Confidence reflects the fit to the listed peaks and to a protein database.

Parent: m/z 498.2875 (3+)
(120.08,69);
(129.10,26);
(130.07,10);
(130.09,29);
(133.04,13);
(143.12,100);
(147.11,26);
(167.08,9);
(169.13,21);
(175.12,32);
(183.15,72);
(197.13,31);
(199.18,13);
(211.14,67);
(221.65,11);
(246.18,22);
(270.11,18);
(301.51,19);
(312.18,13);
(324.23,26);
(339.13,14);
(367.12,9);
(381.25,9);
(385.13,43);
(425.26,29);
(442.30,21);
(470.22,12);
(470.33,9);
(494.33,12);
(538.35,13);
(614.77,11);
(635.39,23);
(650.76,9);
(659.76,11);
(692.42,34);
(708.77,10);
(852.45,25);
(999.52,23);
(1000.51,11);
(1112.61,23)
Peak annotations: 175.12 y1, 312.18 y2, 425.26 y3, 538.35 y4, 635.39 y5, 692.42 y6, 852.45 y7, 999.52 y8, 1112.61 y9, 381.25 b3, 494.33 b4, 143.12 a1, 183.15 internal-PI-CO, 211.14 internal-PI, 324.23 internal-PIL, 120.08 F immonium, 133.04 C(cam) immonium
Match: [+57.0215]-IPILFC[+57.0215]GPLLHR (confidence 50%)

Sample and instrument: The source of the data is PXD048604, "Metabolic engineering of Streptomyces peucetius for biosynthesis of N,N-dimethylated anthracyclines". The specimen is from Streptomyces peucetius subsp. caesius. Proteins were proteolysed with trypsin. Instrument and fragmentation method: Q Exactive HF, HCD.